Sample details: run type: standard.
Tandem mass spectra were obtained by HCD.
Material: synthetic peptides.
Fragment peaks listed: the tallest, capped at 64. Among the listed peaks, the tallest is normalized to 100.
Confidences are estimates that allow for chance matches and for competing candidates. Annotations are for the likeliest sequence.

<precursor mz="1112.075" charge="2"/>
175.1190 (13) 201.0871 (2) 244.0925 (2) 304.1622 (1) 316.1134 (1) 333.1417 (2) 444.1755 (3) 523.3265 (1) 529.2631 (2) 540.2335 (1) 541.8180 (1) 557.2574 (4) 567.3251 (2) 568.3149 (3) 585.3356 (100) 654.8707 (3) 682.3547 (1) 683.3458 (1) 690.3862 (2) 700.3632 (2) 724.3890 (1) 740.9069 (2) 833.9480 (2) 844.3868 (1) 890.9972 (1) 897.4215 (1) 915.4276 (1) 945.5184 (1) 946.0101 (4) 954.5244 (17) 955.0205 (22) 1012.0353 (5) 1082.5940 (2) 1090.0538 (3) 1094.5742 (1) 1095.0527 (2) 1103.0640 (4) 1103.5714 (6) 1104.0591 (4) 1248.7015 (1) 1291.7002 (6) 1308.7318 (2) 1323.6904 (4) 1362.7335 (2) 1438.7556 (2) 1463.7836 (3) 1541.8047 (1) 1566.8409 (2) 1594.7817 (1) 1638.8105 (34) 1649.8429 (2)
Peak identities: y5 (585.3356), b14 (1638.8105), y16²⁺ iso1 (955.0205), y16²⁺ (954.5244), y1 (175.1190), y11-NH3 (1291.7002), parent-NH3²⁺ (1103.5714), y17²⁺ (1012.0353), parent-H2O²⁺ (1103.0640), y16-NH3²⁺ (946.0101), b5 (557.2574), b4 (444.1755), y11²⁺ (654.8707), y5-NH3 (568.3149), y13-NH3 (1463.7836), y14-NH3 (1649.8429), y14²⁺ (833.9480), int(DQ) (244.0925), y12-NH3 (1362.7335), y12²⁺ (690.3862), y6 (700.3632), y5-H2O (567.3251), b2 (201.0871), y11 (1308.7318), a5 (529.2631), y13²⁺ (740.9069), y16-H2O²⁺ (945.5184), b3 (316.1134), b8 (915.4276), y6-H2O (682.3547), b7 (844.3868), y9²⁺ (541.8180), b8-H2O (897.4215), y2 (304.1622), b5-NH3 (540.2335), y6-NH3 (683.3458)
First choice: AEDQLWTAPELLRDPALER (99%)
Elemental formula: C98H155N27O32; Monoisotopic mass: 2222.1331 Da; Intensity explained: 90%; Precursor neutral mass: 2222.135 Da; Stretches of unproven order: A1-E2, P9-E10, L11-R13, P15-L17